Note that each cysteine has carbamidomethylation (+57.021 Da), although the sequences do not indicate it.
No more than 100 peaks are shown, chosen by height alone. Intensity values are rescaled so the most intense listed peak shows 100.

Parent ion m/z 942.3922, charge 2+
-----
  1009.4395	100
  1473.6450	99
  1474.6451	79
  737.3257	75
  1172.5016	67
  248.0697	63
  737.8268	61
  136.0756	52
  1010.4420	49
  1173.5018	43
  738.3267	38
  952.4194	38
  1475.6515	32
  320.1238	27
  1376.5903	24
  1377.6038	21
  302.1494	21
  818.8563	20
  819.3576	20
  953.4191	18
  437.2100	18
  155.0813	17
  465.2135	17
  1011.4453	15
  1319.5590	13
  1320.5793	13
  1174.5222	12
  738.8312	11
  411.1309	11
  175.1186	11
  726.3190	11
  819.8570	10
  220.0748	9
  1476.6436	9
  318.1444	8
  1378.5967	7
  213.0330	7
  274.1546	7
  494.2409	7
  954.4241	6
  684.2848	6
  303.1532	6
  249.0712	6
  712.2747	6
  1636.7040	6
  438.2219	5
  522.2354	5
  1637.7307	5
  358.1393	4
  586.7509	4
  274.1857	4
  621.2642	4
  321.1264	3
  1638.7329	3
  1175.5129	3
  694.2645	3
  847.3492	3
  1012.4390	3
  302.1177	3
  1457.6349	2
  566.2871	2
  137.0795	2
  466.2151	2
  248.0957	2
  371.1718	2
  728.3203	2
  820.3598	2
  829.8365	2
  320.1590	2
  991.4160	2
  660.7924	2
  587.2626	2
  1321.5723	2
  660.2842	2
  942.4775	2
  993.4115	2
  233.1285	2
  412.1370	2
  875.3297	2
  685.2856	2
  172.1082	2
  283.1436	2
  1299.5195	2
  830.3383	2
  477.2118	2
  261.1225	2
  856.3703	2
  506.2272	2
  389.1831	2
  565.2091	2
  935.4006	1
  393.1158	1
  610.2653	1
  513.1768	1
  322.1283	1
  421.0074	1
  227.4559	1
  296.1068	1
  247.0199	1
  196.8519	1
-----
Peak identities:
136.0756	Y immonium
137.0795	Y immonium 13C
155.0813	int. PG
175.1186	y1
220.0748	a2
233.1285	int. YP-CO
248.0697	b2
249.0712	b2 13C
261.1225	int. YP
274.1857	y2
302.1494	int. PGF
303.1532	int. PGF 13C
318.1444	int. YPG
393.1158	b3-H2O
411.1309	b3
412.1370	b3 13C
465.2135	int. YPGF
466.2151	int. YPGF 13C
522.2354	int. PGFYG
565.2091	b5
566.2871	y4
586.7509	y9 2+
660.2842	y10 2+
694.2645	b6-H2O
712.2747	b6
726.3190	y5
728.3203	y12-H2O 2+
737.3257	y12 2+
737.8268	y12 2+ 13C
738.3267	y12 2+ 13C2
738.8312	y12 2+ 13C3
818.8563	y13 2+
819.3576	y13 2+ 13C
819.8570	y13 2+ 13C2
820.3598	y13 2+ 13C3
875.3297	b7
935.4006	y7-NH3
952.4194	y7
953.4191	y7 13C
954.4241	y7 13C2
991.4160	y8-H2O
1009.4395	y8
1010.4420	y8 13C
1011.4453	y8 13C2
1172.5016	y9
1173.5018	y9 13C
1319.5590	y10
1376.5903	y11
1377.6038	y11 13C
1378.5967	y11 13C2
1473.6450	y12
1474.6451	y12 13C
1475.6515	y12 13C2
1476.6436	y12 13C3
1636.7040	y13
Peptide candidates:
- SCYPGFYGPECEYVR, 99%
Formula: C84H114N20O26S2
Explained intensity: 87%
Bond coverage: 11 of 14
Protein match: P-selectin (SELP, P16109)
Neutral mass: 1882.770 Da

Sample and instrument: Species: Homo sapiens. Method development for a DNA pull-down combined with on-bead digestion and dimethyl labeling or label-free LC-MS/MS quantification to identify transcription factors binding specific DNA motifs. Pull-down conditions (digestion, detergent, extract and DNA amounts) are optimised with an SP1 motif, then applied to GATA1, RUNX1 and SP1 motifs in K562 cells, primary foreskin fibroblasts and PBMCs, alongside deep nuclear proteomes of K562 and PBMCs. Experimental condition: material: peripheral blood mononuclear cell nuclear extract; treatment: none (nuclear proteome); extract: nuclear extract, FASP digest; method: label-free, SAX fractionation; fraction: SAX pH 4. Fragmentation was done with HCD.